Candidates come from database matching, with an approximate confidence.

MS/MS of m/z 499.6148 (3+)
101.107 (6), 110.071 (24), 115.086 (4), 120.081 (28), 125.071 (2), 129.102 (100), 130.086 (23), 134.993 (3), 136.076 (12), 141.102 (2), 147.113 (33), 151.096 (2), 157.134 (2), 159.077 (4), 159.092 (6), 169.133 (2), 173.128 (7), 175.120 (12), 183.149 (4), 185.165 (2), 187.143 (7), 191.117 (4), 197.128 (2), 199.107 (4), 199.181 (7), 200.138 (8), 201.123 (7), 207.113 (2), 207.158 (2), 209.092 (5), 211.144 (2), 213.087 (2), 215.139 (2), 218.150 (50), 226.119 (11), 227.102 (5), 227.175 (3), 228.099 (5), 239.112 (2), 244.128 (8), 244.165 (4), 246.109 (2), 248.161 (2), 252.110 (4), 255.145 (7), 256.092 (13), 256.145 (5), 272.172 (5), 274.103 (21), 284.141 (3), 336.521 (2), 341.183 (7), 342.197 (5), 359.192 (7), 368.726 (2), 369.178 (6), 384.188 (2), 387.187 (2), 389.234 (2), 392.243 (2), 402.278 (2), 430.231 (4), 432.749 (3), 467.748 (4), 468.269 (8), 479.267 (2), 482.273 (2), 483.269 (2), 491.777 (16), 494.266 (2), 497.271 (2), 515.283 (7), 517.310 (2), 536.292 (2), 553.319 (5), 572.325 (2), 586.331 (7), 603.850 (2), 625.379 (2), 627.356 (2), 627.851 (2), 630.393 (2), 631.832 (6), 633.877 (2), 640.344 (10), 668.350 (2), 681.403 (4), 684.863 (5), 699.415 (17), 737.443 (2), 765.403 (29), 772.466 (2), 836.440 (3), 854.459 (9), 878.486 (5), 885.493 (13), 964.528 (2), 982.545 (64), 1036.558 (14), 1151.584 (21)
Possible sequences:
  KN[Deamidated]GTLPWLRPDAK, 0.99
Calculated mass: 1495.8147 Da; Mass error: +5.2 ppm; Bonds covered: 9 of 12; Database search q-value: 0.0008; Organism: Vibrio cholerae
Peak labels: y1 (147.113), y2 (218.150), y4 (430.231), y5 (586.331), y6 (699.415), y7 (885.493), y8 (982.545), y8^2+ (491.777), y11^2+ (627.356), y12^2+ (684.863), b2 (244.128), b5 (515.283), b11^2+ (640.344), y1-H2O (129.102), y1-NH3 (130.086), y2-H2O (200.138), y2-NH3 (201.123), y6-H2O (681.403), y8-H2O (964.528), y8-NH3^2+ (483.269), b2-H2O (226.119), b2-NH3 (227.102), b4-H2O (384.188), b5-H2O (497.271), b11-NH3^2+ (631.832), a1 (101.107), int N[Deamidated]GT-H2O (256.092), int N[Deamidated]GT (274.103), int N[Deamidated]GTL (387.187), int LRPD (482.273), int PWLRPD (765.403), imm W (159.092)

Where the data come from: The sample analysed here came from Vibrio cholerae O1 biovar El Tor str. N16961. Sample conditions: material: cell lysate immunoprecipitate; genotype: wild type with empty vector control; treatment: anti-FLAG pull-down; medium: LB; time: mid-log phase. Protease for the digest: trypsin. Instrument: Q Exactive Plus (fragmentation by HCD).